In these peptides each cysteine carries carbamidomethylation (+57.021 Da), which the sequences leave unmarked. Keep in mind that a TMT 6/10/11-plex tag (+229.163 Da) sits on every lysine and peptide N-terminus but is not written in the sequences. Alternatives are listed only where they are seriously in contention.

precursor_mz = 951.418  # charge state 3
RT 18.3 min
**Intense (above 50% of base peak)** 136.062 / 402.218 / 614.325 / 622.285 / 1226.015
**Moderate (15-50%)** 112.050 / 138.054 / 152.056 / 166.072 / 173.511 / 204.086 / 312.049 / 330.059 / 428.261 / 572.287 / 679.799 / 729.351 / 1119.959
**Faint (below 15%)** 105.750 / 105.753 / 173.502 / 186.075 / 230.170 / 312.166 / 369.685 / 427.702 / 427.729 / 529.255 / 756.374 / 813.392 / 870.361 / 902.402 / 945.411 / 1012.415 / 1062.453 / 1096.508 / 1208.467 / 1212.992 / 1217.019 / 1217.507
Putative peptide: GDPGPS[+79.9663]GPPGPPGDDGERGDDGEVGPR
Confidence in the match: 0.90
Chemical formula: C111[13C]4H176N34[15N]O48P
Theoretical neutral mass: 2851.2249 Da
Explained intensity: 58%
Protein match: Collagen alpha-1(V) chain (COL5A1, P20908)
Organism: Homo sapiens
Ions assigned: 230.17 = whole tag, 312.17 = y(3)-NH3, 402.22 = b(2), 428.26 = y(4), 529.26 = y(10)++, 614.33 = y(6), 622.29 = y(12)++, 679.80 = y(13)++, 729.35 = y(7), 945.41 = prec-H2O+++, 1062.45 = b(20)++, 1119.96 = b(21)++, 1212.99 = b(23)++, 1217.02 = y(25)-H2O++, 1217.51 = y(25)-NH3++, 1226.02 = y(25)++

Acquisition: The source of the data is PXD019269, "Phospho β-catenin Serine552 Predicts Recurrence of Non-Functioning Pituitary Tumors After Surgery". Sample species: Homo sapiens. Experimental condition: material: pituitary tumour tissue; clinical group: non-functioning pituitary tumour; extract: TiO2 phosphopeptide enrichment; tmt channels: non-invasive/non-recurrent (126), invasive (127, 129), recurrent (130); fraction: bRPLC fraction 9. Proteins were digested with trypsin. MS/MS on LTQ Orbitrap, fragmentation by HCD.